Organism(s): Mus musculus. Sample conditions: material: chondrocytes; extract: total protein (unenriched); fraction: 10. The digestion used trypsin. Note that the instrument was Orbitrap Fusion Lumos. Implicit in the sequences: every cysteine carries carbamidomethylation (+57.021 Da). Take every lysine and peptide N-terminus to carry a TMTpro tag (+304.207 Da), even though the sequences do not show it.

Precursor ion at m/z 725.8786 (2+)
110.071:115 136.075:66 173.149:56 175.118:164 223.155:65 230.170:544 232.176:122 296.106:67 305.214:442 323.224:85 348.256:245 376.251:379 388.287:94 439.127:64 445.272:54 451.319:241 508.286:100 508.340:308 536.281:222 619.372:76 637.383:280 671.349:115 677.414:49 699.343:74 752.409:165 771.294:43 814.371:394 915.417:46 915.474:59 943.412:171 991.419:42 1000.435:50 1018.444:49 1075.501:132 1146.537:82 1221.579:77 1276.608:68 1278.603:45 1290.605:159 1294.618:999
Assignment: ACYDEGK
Match confidence: confident
Modifications: only the fixed ones; Calculated mass: 1449.7419 Da; Precursor error: +0.5 ppm; Intensity explained: 55%; Bond coverage: 6 of 6; From protein: UDP-glucuronic acid decarboxylase 1 (Uxs1, Q91XL3); Observed mass: 1449.743 Da
Matched peaks: 451.319 [y1 +K], 508.340 [y2 +G], 637.383 [y3 +E], 752.409 [y4 +D], 915.474 [y5 +Y], 1075.501 [y6 +C], 376.251 [b1 +A], 536.281 [b2 +C], 699.343 [b3 +Y], 814.371 [b4 +D], 943.412 [b5 +E], 1000.435 [b6 +G], 619.372 [y3-H2O], 348.256 [a1], 508.286 [a2], 671.349 [a3], 915.417 [a5], 439.127 [internal CYD], 136.075 [imm Y], 305.214 [whole tag]